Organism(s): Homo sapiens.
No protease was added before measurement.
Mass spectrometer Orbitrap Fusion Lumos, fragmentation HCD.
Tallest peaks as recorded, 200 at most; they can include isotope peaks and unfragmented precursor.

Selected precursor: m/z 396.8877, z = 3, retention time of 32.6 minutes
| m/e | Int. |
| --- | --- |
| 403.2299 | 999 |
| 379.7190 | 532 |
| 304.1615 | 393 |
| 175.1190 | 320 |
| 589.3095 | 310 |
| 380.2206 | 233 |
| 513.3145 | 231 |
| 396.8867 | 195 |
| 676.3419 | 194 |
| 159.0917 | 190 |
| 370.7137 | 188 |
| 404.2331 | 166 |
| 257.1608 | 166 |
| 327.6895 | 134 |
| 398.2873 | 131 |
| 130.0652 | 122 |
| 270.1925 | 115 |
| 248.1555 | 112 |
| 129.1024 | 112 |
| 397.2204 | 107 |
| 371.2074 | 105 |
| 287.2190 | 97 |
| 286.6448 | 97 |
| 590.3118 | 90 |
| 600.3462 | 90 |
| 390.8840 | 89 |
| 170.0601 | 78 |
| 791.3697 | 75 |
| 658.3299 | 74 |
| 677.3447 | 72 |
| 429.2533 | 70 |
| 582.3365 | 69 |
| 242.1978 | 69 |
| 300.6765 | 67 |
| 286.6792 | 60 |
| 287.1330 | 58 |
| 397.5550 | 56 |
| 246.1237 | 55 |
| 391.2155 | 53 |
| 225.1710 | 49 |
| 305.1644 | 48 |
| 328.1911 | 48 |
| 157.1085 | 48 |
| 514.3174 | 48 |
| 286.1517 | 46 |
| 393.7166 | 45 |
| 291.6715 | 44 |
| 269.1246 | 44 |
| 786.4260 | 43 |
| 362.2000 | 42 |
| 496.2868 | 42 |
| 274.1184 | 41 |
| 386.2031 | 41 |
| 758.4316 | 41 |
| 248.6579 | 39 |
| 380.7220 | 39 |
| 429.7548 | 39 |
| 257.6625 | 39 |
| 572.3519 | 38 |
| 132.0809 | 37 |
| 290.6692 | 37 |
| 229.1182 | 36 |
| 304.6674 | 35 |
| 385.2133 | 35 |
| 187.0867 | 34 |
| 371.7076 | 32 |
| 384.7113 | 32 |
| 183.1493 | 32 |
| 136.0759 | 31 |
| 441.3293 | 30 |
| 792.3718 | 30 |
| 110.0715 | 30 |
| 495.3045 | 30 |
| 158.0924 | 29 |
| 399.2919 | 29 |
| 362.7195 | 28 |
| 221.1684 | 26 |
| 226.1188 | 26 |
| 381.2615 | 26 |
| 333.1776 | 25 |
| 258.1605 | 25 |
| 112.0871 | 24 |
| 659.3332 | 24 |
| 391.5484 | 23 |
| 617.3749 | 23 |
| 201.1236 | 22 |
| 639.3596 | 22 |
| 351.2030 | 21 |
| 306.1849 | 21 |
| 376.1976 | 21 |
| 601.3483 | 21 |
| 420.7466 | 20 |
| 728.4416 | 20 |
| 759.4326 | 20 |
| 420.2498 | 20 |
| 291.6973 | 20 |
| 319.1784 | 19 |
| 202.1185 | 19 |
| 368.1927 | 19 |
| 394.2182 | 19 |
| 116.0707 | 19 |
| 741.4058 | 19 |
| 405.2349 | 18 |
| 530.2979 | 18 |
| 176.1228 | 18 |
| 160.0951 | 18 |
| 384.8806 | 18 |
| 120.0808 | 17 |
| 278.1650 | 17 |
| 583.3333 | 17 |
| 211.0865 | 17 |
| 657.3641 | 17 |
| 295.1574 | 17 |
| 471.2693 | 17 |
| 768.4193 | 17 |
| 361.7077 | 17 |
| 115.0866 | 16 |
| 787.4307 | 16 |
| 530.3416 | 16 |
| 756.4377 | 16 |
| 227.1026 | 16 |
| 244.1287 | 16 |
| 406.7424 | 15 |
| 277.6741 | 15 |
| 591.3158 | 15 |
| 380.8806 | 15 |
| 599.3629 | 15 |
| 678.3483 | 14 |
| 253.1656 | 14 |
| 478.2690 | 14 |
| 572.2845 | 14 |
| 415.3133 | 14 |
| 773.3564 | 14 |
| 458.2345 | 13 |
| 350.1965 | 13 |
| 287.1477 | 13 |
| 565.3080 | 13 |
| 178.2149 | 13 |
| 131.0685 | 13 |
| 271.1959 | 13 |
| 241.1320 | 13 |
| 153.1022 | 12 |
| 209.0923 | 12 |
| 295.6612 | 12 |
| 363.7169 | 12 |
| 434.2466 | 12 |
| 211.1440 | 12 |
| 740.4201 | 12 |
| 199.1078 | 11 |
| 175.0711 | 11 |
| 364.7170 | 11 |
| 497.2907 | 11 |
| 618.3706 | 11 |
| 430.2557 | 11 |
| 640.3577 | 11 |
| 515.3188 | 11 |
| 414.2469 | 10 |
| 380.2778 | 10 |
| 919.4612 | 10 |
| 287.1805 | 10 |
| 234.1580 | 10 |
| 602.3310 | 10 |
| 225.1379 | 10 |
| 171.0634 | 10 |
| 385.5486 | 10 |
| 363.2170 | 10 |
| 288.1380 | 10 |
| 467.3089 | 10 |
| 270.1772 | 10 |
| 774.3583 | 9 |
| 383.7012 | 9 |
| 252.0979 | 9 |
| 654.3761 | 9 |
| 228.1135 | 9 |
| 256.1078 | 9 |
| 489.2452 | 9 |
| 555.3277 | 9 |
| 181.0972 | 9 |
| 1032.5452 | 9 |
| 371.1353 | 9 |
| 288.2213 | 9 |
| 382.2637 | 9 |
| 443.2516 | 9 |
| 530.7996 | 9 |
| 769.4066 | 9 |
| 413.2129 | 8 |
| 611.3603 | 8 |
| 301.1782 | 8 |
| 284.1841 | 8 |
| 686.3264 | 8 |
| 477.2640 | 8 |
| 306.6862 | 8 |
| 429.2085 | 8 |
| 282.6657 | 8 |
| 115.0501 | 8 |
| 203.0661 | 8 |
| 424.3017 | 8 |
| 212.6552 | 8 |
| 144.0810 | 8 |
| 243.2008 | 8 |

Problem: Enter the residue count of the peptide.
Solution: It has 9 residues.

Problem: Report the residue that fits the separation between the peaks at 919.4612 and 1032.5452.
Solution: The spacing comes out at 113.0840. That corresponds to leucine or isoleucine (L/I), residue mass 113.0841.

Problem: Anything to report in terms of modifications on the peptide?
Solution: No, none.

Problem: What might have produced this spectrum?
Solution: RLKDSWVER (99%)

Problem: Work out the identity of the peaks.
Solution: 112.09 = imm R-NH3 | 157.11 = y1-H2O | 158.09 = y1-NH3 | 159.09 = imm W | 160.10 = imm W iso1 | 175.07 = internal-DS-CO | 175.12 = y1 | 176.12 = y1 iso1 | 201.12 = internal-VE-CO | 202.12 = y3 2+ | 203.07 = internal-DS | 229.12 = internal-VE | 242.20 = a2 | 243.20 = a2 iso1 | 244.13 = internal-KD | 246.12 = internal-SW-CO | 248.16 = b4-H2O 2+ | 248.66 = b4-H2O 2+ iso1 | 253.17 = b2-NH3 | 256.11 = internal-SW-H2O | 257.16 = b4 2+ | 257.66 = b4 2+ iso1 | 270.19 = b2 | 271.20 = b2 iso1 | 274.12 = internal-SW | 286.15 = y2-H2O | 286.64 = y4-NH3 2+ | 287.13 = y2-NH3 | 287.15 = y4-NH3 2+ iso1 | 291.67 = b5-H2O 2+ | 295.16 = y4 2+ | 295.66 = y4 2+ iso1 | 300.68 = b5 2+ | 301.18 = b5 2+ iso1 | 304.16 = y2 | 305.16 = y2 iso1 | 380.28 = b3-H2O | 381.26 = b3-NH3 | 382.26 = b3-NH3 iso1 | 384.71 = b6-H2O 2+ | 386.20 = y3-NH3 | 390.88 = parent-H2O 3+ | 391.22 = parent-H2O 3+ iso1 | 391.55 = parent-H2O 3+ iso2 | 393.72 = b6 2+ | 394.22 = b6 2+ iso1 | 396.89 = parent 3+ | 397.22 = parent 3+ iso1 | 397.56 = parent 3+ iso2 | 403.23 = y3 | 404.23 = y3 iso1 | 405.23 = y3 iso2 | 434.25 = b7-H2O 2+ | 443.25 = b7 2+ | 495.30 = b4-H2O | 496.29 = b4-NH3 | 497.29 = b4-NH3 iso1 | 513.31 = b4 | 514.32 = b4 iso1 | 515.32 = b4 iso2 | 572.28 = y4-NH3 | 572.35 = a5 | 582.34 = b5-H2O | 589.31 = y4 | 590.31 = y4 iso1 | 591.32 = y4 iso2 | 600.35 = b5 | 601.35 = b5 iso1 | 658.33 = y5-H2O | 659.33 = y5-H2O iso1 | 676.34 = y5 | 677.34 = y5 iso1 | 678.35 = y5 iso2 | 758.43 = a6 | 759.43 = a6 iso1 | 768.42 = b6-H2O | 769.41 = b6-NH3 | 773.36 = y6-H2O | 774.36 = y6-H2O iso1 | 786.43 = b6 | 787.43 = b6 iso1 | 791.37 = y6 | 792.37 = y6 iso1 | 919.46 = y7 | 1032.55 = y8

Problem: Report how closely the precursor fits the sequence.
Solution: Calculated m/z 396.8876 implies an error of +0.1 ppm.

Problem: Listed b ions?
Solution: b2, b4, b5, b6 and b7.

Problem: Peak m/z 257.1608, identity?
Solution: m/z 257.1608 represents b4 2+, namely the first 4 residues (RLKD), charge 2+.